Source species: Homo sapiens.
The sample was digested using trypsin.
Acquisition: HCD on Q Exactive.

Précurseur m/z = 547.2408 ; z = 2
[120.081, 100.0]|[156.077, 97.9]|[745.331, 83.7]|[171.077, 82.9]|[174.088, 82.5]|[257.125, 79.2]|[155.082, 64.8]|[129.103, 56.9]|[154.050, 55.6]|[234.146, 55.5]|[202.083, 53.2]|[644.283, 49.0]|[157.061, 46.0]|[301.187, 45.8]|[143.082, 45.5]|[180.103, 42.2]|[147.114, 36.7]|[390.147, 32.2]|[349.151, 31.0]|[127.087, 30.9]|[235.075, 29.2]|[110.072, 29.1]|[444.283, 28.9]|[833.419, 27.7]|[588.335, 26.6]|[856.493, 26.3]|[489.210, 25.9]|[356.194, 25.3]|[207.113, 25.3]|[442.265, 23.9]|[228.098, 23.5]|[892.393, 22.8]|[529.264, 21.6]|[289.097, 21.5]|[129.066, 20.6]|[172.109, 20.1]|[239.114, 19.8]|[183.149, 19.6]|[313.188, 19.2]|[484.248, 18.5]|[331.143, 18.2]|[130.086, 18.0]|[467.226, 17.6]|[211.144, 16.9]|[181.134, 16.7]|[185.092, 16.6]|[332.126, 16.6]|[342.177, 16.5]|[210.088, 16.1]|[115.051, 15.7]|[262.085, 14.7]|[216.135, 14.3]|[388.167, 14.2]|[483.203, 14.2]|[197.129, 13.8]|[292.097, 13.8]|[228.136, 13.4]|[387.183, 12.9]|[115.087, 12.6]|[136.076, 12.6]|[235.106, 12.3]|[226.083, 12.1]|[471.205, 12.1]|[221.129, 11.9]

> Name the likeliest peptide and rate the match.
NSFTC[+57.0215]QVTH
Chance of being right: 0.99

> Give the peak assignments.
156.08 → y1
257.13 → y2
356.19 → y3
484.25 → y4
644.28 → y5
745.33 → y6
892.39 → y7
202.08 → b2
349.15 → b3
239.11 → y2-H2O
467.23 → y4-NH3
331.14 → b3-H2O
332.13 → b3-NH3
174.09 → a2
388.17 → C[+57.0215]QV internal
390.15 → TC[+57.0215]Q internal
489.21 → TC[+57.0215]QV internal
110.07 → immonium H
120.08 → immonium F

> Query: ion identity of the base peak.
m/z: 120.081 | Ion: immonium F | Description: the immonium ion of phenylalanine

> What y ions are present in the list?
y1, y2, y3, y4, y5, y6 and y7.

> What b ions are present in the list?
b2 and b3.